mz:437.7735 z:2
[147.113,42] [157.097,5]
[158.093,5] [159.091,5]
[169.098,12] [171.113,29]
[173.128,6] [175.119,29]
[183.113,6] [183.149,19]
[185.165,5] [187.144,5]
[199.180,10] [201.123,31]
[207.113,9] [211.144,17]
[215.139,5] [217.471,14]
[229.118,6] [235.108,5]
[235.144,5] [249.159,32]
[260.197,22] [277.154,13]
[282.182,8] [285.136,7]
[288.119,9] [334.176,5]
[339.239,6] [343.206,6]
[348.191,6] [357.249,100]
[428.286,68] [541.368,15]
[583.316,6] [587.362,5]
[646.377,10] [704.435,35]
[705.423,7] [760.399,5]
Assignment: AVYIAPLK
Match probability: 0.99
Modified residues: none | Explained intensity: 68% | Bond coverage: 6 of 7 | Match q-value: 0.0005 | Protein's organism: Homo sapiens | Neutral mass: 873.532 Da | Residues the ladder does not order: A1-V2
Peak assignments:
[147.113,42] [y1] [157.097,5] [n/a]
[158.093,5] [n/a] [159.091,5] [n/a]
[169.098,12] [internal-AP] [171.113,29] [b2]
[173.128,6] [n/a] [175.119,29] [n/a]
[183.113,6] [n/a] [183.149,19] [internal-PL-CO]
[185.165,5] [n/a] [187.144,5] [n/a]
[199.180,10] [n/a] [201.123,31] [n/a]
[207.113,9] [n/a] [211.144,17] [internal-PL]
[215.139,5] [n/a] [217.471,14] [n/a]
[229.118,6] [n/a] [235.108,5] [n/a]
[235.144,5] [n/a] [249.159,32] [internal-YI-CO]
[260.197,22] [y2] [277.154,13] [internal-YI]
[282.182,8] [internal-IAP] [285.136,7] [n/a]
[288.119,9] [n/a] [334.176,5] [b3]
[339.239,6] [y3-H2O] [343.206,6] [n/a]
[348.191,6] [internal-YIA] [357.249,100] [y3]
[428.286,68] [y4] [541.368,15] [y5]
[583.316,6] [n/a] [587.362,5] [n/a]
[646.377,10] [n/a] [704.435,35] [y6]
[705.423,7] [n/a] [760.399,5] [n/a]

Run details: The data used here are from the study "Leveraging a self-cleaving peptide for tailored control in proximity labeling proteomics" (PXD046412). Origin (species): Homo sapiens. Sample conditions: material: cells; extract: streptavidin pull-down of biotinylated proteins. Digestion of the proteins employed trypsin. Instrument = Q Exactive HF. Fragments with a clear isotope pattern were recalculated as singly charged ions.